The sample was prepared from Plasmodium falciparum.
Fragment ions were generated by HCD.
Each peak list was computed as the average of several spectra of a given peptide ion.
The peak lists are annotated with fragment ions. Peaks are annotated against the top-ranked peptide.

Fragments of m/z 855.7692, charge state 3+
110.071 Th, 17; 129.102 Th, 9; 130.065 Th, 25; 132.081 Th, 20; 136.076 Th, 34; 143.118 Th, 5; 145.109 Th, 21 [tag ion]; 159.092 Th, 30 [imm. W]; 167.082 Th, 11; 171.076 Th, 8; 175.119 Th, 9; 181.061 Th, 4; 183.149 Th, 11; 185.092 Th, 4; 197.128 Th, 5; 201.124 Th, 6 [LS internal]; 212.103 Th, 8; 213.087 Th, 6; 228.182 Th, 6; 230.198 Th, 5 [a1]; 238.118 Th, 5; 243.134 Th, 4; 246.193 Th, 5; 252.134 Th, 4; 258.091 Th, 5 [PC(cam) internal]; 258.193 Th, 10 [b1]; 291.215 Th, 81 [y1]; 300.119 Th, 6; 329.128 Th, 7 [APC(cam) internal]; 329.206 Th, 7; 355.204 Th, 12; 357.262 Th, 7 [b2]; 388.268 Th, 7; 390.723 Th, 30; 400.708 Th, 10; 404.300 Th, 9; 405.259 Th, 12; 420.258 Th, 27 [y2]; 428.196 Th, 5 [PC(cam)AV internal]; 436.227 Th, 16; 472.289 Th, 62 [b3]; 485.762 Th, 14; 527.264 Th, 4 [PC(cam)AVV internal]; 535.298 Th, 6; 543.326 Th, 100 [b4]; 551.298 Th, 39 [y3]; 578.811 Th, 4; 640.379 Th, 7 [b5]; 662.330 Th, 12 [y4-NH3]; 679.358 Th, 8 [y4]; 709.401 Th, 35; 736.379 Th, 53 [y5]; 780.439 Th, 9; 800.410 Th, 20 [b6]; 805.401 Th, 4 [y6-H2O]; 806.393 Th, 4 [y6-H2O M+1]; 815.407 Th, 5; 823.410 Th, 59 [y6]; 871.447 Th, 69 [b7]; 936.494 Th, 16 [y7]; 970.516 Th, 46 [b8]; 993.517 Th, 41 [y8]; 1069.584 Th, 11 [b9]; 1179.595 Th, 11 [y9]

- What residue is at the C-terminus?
  Residue: lysine (K).

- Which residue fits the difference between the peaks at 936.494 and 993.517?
  Measured gap 57.023 versus residue mass 57.021: a match to glycine (G).

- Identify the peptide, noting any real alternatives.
  (itraq4)-LVDAPC(cam)AVVSTEWGLSGQMEK(itraq4)
Assignment confidence: 0.99

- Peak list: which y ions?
  y1, y2, y3, y4, y5, y6, y7, y8 and y9.